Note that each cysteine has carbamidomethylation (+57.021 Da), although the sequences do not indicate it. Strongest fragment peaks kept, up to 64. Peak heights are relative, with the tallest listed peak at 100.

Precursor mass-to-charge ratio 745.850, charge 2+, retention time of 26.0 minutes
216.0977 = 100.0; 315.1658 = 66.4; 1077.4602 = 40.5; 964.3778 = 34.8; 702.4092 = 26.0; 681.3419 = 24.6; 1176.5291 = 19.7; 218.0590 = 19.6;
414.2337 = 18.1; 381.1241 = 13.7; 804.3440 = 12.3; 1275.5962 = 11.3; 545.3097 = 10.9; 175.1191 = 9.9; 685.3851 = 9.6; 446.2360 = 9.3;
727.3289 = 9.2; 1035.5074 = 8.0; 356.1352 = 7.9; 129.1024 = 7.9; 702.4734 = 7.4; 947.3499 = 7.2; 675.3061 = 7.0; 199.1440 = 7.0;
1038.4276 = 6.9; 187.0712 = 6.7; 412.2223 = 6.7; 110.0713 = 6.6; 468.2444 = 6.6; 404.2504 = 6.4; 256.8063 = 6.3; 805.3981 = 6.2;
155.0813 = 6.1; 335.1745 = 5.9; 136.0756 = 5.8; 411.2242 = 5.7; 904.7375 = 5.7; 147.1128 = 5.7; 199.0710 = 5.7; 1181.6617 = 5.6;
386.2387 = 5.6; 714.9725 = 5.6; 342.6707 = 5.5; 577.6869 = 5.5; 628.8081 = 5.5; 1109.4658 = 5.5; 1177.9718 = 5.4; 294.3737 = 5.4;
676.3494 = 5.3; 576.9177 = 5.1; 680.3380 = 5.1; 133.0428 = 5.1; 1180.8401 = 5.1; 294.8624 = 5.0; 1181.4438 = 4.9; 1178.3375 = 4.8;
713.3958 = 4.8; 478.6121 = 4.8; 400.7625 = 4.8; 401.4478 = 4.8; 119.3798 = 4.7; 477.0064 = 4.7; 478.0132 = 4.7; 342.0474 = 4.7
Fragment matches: 147.1128 -> y(1); 446.2360 -> y(4); 675.3061 -> y(6); 804.3440 -> y(7); 964.3778 -> y(8); 1077.4602 -> y(9); 1176.5291 -> y(10); 1275.5962 -> y(11); 216.0977 -> b(2); 315.1658 -> b(3); 414.2337 -> b(4); 129.1024 -> y(1)-H2O; 947.3499 -> y(8)-NH3; 199.0710 -> b(2)-NH3; 386.2387 -> a(4); 199.1440 -> int. VV; 133.0428 -> Imm-C(cam)
Best candidate: SQVVICENDNNAK - 99%
Modifications: only the fixed ones | Share of listed intensity explained: 51% | Cleavages seen: 8 of 12 | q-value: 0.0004 | Taxon: Phaffia rhodozyma | Measured neutral mass: 1489.685 Da

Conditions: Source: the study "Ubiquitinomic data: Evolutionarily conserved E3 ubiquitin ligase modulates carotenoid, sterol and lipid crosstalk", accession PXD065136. The sample analysed here came from Phaffia rhodozyma. Recorded for this sample: strain: CBS 6938; material: cells; time: 12 h culture; extract: K-ε-GG ubiquitin remnant peptide enrichment. The digest was prepared with trypsin. Spectra were recorded on Q Exactive HF-X using HCD fragmentation.